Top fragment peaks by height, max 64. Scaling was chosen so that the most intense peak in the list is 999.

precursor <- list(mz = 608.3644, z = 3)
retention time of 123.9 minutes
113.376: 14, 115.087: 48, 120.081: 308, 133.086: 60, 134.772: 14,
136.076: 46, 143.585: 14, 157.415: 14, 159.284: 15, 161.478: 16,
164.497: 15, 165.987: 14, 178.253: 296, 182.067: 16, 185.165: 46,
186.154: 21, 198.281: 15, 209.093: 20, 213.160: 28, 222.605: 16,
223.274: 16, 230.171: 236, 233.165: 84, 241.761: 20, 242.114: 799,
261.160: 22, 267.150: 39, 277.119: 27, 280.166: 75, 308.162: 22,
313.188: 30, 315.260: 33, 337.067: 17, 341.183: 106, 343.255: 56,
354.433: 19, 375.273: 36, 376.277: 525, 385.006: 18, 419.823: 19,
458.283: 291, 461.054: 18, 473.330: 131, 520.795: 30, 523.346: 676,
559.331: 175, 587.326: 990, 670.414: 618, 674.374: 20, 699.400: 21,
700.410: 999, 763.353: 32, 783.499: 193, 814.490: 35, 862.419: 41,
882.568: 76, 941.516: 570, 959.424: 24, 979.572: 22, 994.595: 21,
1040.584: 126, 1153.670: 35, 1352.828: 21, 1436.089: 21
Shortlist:
- (+229.16)-LDEIP(+15.99)QVLFFK(+229.16)	0.75
Observed mass: 1822.071 Da
Identified fragments: F immonium = 120.081, internal VL-CO = 185.165, internal VL = 213.160, cleaved tag = 230.171, internal LF-CO = 233.165, internal P(+15.99)Q = 242.114, internal LF = 261.160, a1 = 315.260, internal P(+15.99)QV = 341.183, b1 = 343.255, y1 = 376.277, b2 = 458.283, y2 = 523.346, a3 = 559.331, b3 = 587.326, y3 = 670.414, b4 = 700.410, y4 = 783.499, y5 = 882.568, b6 = 941.516, b7 = 1040.584, b8 = 1153.670

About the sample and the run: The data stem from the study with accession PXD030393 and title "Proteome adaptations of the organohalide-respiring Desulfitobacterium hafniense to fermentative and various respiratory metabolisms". This sample is of Desulfitobacterium hafniense DCB-2 origin. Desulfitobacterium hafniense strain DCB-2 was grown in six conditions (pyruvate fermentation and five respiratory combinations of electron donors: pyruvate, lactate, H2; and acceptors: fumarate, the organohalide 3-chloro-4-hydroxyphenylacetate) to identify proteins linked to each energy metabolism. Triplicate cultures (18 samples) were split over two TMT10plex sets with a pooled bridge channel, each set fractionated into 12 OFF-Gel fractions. Conditions of this sample: strain: DCB-2; material: cells; extract: OFF-Gel peptide fraction; fraction: 01. Peptides were generated by digestion with trypsin. Acquisition details: instrument Orbitrap Fusion Lumos, fragmentation HCD.